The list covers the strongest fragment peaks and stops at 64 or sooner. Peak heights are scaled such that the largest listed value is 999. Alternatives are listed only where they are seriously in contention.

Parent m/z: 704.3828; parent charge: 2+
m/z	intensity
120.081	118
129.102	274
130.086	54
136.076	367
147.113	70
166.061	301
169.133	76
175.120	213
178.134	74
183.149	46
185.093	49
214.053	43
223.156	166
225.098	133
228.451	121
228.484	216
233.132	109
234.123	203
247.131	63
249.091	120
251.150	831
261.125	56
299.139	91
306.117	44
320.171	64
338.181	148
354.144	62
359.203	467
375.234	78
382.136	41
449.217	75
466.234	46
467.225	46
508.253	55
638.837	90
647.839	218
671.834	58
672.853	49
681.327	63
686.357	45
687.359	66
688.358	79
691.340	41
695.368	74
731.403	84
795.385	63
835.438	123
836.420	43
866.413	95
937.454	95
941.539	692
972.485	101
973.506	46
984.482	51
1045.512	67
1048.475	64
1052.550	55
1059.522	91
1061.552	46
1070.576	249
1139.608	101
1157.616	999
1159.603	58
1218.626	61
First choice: LHSEPILQDLSR
Confidence: almost certain
Modified residues: none
Share of listed intensity explained: 48%
Bond coverage: 7 of 11
Precursor neutral mass: 1406.751 Da
Peak annotations:
120.081	118	?
129.102	274	?
130.086	54	?
136.076	367	?
147.113	70	?
166.061	301	?
169.133	76	?
175.120	213	y1
178.134	74	?
183.149	46	?
185.093	49	?
214.053	43	?
223.156	166	a2
225.098	133	int. HS
228.451	121	?
228.484	216	?
233.132	109	?
234.123	203	?
247.131	63	?
249.091	120	?
251.150	831	b2
261.125	56	?
299.139	91	?
306.117	44	?
320.171	64	b3-18
338.181	148	b3
354.144	62	?
359.203	467	?
375.234	78	y3
382.136	41	?
449.217	75	b4-18
466.234	46	?
467.225	46	b4
508.253	55	?
638.837	90	y11-18^2
647.839	218	y11^2
671.834	58	?
672.853	49	?
681.327	63	?
686.357	45	?
687.359	66	?
688.358	79	?
691.340	41	?
695.368	74	parent-18^2
731.403	84	y6
795.385	63	?
835.438	123	?
836.420	43	?
866.413	95	?
937.454	95	?
941.539	692	y8
972.485	101	?
973.506	46	?
984.482	51	?
1045.512	67	?
1048.475	64	?
1052.550	55	?
1059.522	91	?
1061.552	46	?
1070.576	249	y9
1139.608	101	y10-18
1157.616	999	y10
1159.603	58	?
1218.626	61	?

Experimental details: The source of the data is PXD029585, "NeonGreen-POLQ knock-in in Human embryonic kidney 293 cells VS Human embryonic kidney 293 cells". Biological source: Homo sapiens. Peptides were generated by digestion with trypsin. Mass spectrometer: Orbitrap Exploris 480. Fragmentation method: HCD.